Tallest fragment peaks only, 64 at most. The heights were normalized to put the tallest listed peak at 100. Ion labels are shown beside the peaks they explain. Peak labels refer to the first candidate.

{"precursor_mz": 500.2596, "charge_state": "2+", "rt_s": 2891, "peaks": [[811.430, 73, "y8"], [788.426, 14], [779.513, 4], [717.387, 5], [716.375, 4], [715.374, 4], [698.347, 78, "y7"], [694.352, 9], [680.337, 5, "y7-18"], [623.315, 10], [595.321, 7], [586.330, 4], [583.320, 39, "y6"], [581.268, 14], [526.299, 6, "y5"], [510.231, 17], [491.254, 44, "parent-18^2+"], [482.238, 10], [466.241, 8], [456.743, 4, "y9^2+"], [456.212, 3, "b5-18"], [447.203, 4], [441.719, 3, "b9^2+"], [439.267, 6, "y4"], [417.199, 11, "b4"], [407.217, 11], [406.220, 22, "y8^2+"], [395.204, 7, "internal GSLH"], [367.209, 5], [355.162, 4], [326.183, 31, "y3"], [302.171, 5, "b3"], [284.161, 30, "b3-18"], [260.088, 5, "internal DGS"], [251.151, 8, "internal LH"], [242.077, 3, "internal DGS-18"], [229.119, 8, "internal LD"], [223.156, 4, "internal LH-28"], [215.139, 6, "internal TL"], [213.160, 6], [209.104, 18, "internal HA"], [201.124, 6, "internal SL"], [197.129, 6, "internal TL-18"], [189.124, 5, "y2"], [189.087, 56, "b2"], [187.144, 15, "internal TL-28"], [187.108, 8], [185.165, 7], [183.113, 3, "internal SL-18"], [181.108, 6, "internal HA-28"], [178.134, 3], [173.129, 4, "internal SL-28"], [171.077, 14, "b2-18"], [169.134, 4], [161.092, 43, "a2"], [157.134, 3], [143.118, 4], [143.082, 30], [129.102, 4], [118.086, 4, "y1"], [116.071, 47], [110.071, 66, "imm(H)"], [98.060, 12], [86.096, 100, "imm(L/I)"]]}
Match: STLDGSLHAV [0.99]
Formula: C42H70N12O16
Monoisotopic mass: 998.5033 Da
Precursor mass error: +1.4 ppm
Explained intensity: 74%
Source protein: Serine/threonine-protein kinase/endoribonuclease IRE1 (ERN1, O75460)
Species: Homo sapiens
Measured neutral mass: 998.505 Da

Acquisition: Species: Homo sapiens. Sample preparation did not include digestion with a protease. Mass spectrometer Orbitrap Fusion, fragmentation HCD.